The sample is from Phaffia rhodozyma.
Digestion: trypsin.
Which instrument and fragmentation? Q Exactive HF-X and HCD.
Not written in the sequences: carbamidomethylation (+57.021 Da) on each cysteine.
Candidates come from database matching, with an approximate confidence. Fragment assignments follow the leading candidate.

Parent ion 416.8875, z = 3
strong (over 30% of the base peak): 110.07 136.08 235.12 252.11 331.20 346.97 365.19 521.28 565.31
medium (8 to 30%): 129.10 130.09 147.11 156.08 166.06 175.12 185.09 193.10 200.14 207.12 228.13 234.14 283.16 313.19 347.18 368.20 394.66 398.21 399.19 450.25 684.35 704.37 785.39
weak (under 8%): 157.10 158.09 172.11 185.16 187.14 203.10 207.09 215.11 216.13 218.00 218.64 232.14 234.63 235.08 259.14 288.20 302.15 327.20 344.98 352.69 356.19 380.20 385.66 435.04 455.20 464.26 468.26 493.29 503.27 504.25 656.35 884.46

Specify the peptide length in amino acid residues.
It has 11 residues.

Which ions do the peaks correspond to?
y1 +K at 147.11, y2 +S at 234.14, y3 +P at 331.20, y4 +H at 468.26, y4^2 at 234.63, y5 +P at 565.31, y5^2 at 283.16, y7 +GY at 785.39, y8 +V at 884.46, b2 +HN at 252.11, b3 +L at 365.19, b4 +V at 464.26, b5 +G at 521.28, b6 +Y at 684.35, y1-18 at 129.10, y1-17 at 130.09, y2-18 at 216.13, y3-18 at 313.19, y3-18^2 at 157.10, y4-18 at 450.25, b2-17 at 235.08, b3-18 at 347.18, b5-18 at 503.27, b5-17 at 504.25, a5 at 493.29, a6 at 656.35, int PS at 185.09, int NL-28 at 200.14, int PH-28 at 207.12, int NL at 228.13, int PH at 235.12, int NLV at 327.20, int GYPH at 455.20, immonium H at 110.07, immonium Y at 136.08

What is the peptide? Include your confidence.
1. HNLVGYPHPSK (99%)